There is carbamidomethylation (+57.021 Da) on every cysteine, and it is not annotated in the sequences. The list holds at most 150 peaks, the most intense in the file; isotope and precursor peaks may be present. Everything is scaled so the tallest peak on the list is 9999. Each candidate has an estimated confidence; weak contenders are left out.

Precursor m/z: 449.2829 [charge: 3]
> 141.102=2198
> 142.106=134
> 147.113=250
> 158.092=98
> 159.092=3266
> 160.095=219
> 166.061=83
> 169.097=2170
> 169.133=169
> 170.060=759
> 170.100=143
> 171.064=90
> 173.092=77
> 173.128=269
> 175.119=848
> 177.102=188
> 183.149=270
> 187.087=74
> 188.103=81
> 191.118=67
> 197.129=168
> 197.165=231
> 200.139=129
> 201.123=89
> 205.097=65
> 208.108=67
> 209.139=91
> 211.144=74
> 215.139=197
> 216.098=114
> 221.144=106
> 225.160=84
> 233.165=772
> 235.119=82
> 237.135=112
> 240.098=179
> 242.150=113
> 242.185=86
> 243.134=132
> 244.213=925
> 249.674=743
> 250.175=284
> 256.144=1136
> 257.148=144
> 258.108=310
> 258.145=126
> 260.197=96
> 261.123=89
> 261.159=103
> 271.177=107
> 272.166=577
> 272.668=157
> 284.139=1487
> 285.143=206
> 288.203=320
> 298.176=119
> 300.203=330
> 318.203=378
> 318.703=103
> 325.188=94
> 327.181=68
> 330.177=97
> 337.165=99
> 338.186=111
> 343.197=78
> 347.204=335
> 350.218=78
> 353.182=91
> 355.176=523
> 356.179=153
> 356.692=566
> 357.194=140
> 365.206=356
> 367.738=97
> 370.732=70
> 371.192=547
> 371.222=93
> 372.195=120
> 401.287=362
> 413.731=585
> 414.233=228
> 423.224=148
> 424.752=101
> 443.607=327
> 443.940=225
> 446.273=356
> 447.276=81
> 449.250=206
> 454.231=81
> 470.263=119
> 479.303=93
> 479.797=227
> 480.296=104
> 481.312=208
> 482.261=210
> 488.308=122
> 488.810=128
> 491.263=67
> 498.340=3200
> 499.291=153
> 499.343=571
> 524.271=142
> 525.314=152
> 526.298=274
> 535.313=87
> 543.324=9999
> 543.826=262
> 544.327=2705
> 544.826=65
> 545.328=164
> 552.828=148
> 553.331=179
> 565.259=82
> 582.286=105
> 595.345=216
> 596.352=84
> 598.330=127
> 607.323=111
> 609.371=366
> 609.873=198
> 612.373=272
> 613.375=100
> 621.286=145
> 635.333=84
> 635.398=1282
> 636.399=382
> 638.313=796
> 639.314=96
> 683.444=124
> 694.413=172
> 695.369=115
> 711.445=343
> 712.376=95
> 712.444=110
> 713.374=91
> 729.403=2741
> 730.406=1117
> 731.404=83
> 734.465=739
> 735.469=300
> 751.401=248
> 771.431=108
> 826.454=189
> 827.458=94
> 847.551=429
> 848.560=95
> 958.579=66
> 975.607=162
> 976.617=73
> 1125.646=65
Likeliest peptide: KLEQIVHPILR (0.99)
Modified residues: none
Formula: C62H108N18O15
Precursor mass error: +2.0 ppm
Explained intensity: 27%
Cleavages seen: 10 of 10
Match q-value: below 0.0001
Protein match: Heat shock protein 70 family (EHI_001950, C4M5K9)
Location: 610-620
Organism: Entamoeba histolytica
Residues the ladder does not order: none
Matched peaks:
175.119,y1 +R
288.203,y2 +L
401.287,y3 +I
498.340,y4 +P
249.674,y4++
635.398,y5 +H
318.203,y5++
734.465,y6 +V
367.738,y6++
847.551,y7 +I
975.607,y8 +Q
488.308,y8++
552.828,y9++ +E
609.371,y10++ +L
242.185,b2 +KL
499.291,b4 +EQ
612.373,b5 +I
711.445,b6 +V
424.752,b7++ +H
158.092,y1-NH3
271.177,y2-NH3
481.312,y4-NH3
958.579,y8-NH3
479.797,y8-NH3++
225.160,b2-NH3
482.261,b4-NH3
595.345,b5-NH3
298.176,b5-NH3++
694.413,b6-NH3
683.444,a6
443.607,p-NH3+++
350.218,IVH internal
353.182,LEQ-H2O internal
371.192,LEQ internal
470.263,EQIV internal
250.175,y4++ iso1
318.703,y5++ iso1
372.195,LEQ internal iso1
443.940,p-NH3+++ iso1
480.296,y8-NH3++ iso1
488.810,y8++ iso1
499.343,y4 iso1
553.331,y9++ iso1
596.352,b5-NH3 iso1
609.873,y10++ iso1
613.375,b5 iso1
636.399,y5 iso1
712.444,b6 iso1
735.469,y6 iso1
848.560,y7 iso1
976.617,y8 iso1
Looks chimeric with: APWPVTAR [z=2] - b2 169.097, y3 347.204, b3 355.176, y4 446.273, y5 543.324, y6 729.403, y7 826.454

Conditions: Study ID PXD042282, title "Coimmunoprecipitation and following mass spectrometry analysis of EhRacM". The sample material stems from Entamoeba histolytica HM-1:IMSS. The sample: strain: HM-1:IMSS; material: trophozoites; genotype: empty vector (pEhEx-HA mock); treatment: DSP crosslinking; medium: BIS medium; extract: anti-HA co-immunoprecipitation eluate. Proteins were subjected to digestion with trypsin. The data come from Orbitrap Fusion Lumos.